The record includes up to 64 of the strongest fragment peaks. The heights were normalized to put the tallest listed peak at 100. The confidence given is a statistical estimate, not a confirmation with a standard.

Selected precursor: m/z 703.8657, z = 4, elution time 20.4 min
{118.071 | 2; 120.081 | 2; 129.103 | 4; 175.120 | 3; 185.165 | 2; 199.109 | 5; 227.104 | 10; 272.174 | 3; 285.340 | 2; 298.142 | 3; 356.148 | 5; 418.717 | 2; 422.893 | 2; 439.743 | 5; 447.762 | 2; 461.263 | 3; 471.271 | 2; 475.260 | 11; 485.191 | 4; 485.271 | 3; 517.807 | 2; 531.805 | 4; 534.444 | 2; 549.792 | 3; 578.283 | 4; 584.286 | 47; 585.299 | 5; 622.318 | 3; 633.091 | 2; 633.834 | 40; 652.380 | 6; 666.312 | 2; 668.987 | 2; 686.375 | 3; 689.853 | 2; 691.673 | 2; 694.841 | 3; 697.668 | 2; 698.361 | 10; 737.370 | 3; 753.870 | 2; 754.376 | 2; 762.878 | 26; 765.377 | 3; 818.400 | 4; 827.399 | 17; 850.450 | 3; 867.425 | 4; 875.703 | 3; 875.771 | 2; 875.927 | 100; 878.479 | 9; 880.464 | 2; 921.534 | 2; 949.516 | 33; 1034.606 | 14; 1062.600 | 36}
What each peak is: 175.120 [y1+ +R] | 471.271 [y5+] | 485.271 [y10++] | 549.792 [y11++ +E] | 633.834 [y13++ +PA] | 422.893 [y13+++] | 698.361 [y14++ +E] | 762.878 [y15++ +E] | 827.399 [y16++ +E] | 875.927 [y17++ +P] | 584.286 [y17+++] | 867.425 [y25+++] | 652.380 [b6+] | 878.479 [b8+ +PE] | 439.743 [b8++] | 949.516 [b9+ +A] | 475.260 [b9++] | 1062.600 [b10+ +L] | 531.805 [b10++] | 753.870 [y15-H2O++] | 818.400 [y16-H2O++] | 765.377 [b14-NH3++] | 185.165 [a2+] | 1034.606 [a10+] | 199.109 [internal PE-CO] | 227.104 [internal PE] | 298.142 [internal APE] | 356.148 [internal PEE] | 485.191 [internal PEEE] | 754.376 [y15-H2O++ isotope]
First choice: LVDRPAPEALPEEEPAEAAAERPAGAR, almost certain
Modified residues: none; Elemental formula: C120H194N36O42; Calculated monoisotopic mass: 2811.4151 Da; Intensity explained: 86%; Cleavages seen: 13 of 26; Protein: NADH-quinone oxidoreductase subunit I (SAMN02745219_02984, A0A1M6KW33); Precursor neutral mass: 2811.434 Da

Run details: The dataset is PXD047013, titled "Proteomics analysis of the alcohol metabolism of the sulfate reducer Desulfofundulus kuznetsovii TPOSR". Derived from Desulfofundulus sp. TPOSR. The sample: strain: TPOSR (DSM 110707); genome: GCF_011393055.1; material: cells; time: mid-exponential phase. Digestion protease: trypsin. Precursors were fragmented using HCD; instrument: Orbitrap Exploris 480.